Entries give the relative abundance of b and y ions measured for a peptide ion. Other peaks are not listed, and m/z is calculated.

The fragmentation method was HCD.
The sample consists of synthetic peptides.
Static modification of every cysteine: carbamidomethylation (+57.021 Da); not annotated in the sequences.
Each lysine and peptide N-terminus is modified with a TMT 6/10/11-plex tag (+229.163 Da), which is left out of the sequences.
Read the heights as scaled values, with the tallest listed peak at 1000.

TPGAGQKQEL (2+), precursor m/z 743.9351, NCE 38
331.218,1000 (b1)|485.292,71 (b3)|549.837,119 (b7^2)|
556.329,71 (b4)|578.830,333 (y9^2)|613.351,48 (b5)|
613.867,95 (b8^2)|678.388,190 (b9^2)|741.409,48 (b6)|
746.461,143 (y4)|931.541,143 (y6)|1059.600,119 (y8)|
1156.652,1000 (y9)

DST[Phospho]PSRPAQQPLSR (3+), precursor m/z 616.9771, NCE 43
175.119,640 (y1)|262.151,80 (y2)|345.197,560 (b1)|
432.229,160 (b2)|448.751,90 (y8^2)|472.288,410 (y4)|
526.802,80 (y9^2)|570.318,40 (y10^2)|600.346,150 (y5)|
618.844,720 (y11^2)|728.405,140 (y6)|799.442,180 (y7)|
896.495,1000 (y8)

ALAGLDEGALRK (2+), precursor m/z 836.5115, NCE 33
301.207,662 (b1)|376.276,591 (y1)|414.291,704 (b2)|
451.785,535 (y6^2)|485.328,591 (b3)|532.377,70 (y2)|
542.350,225 (b4)|648.877,253 (b11^2)|655.434,225 (b5)|
686.411,141 (y11^2)|770.461,916 (b6)|773.519,521 (y5)|
899.504,239 (b7)|902.562,1000 (y6)|1017.589,211 (y7)|
1027.562,85 (b9)|1187.695,338 (y9)|1258.732,423 (y10)|
1296.747,113 (b11)|1371.816,239 (y11)